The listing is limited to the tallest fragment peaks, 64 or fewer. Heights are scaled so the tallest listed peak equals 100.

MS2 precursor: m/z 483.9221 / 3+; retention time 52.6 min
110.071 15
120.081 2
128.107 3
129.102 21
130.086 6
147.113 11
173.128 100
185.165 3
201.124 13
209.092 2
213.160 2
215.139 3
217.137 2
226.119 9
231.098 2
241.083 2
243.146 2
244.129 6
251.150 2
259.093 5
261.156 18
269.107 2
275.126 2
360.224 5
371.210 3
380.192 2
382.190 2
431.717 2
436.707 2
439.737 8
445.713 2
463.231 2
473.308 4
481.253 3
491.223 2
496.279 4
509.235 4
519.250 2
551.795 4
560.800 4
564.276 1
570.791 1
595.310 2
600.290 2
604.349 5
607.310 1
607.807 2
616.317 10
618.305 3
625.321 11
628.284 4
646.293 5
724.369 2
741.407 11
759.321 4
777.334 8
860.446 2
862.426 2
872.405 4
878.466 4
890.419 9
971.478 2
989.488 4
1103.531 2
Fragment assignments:
- y1 +K, 147.11
- y2 +N, 261.16
- y3 +V, 360.22
- y4 +L, 473.31
- y5 +M, 604.35
- y6 +H, 741.41
- y6++, 371.21
- y7 +H, 878.47
- y7++, 439.74
- y8++ +L, 496.28
- y9++ +E, 560.80
- y10++ +E, 625.32
- b2 +SL, 201.12
- b10++, 595.31
- y1-H2O, 129.10
- y1-NH3, 130.09
- y2-H2O, 243.15
- y2-NH3, 244.13
- y9-H2O++, 551.80
- y10-H2O++, 616.32
- a2, 173.13
- internal LV-CO, 185.17
- internal LV, 213.16
- internal EE-CO, 231.10
- internal EE-H2O, 241.08
- internal LH, 251.15
- internal EE, 259.09
- internal HM, 269.11
- internal HH, 275.13
- internal ELH, 380.19
- internal HML, 382.19
- internal EELH, 509.24
- internal LHHM, 519.25
- imm. H, 110.07
Peptide call: SLEELHHMLVNK (99%)
Mods: none
Formula: C63H104N18O19S
Error: -0.1 ppm
Intensity explained: 76%
From protein: Glutamyl-tRNA(Gln) amidotransferase subunit A (gatA, A0A857DIK4)
Taxon: Dehalobacter restrictus
Residues the ladder does not order: S1-L2

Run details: Organism: Dehalobacter restrictus. Proteolytic enzyme: trypsin. Fragment spectra were generated by HCD and measured on Orbitrap Exploris 480.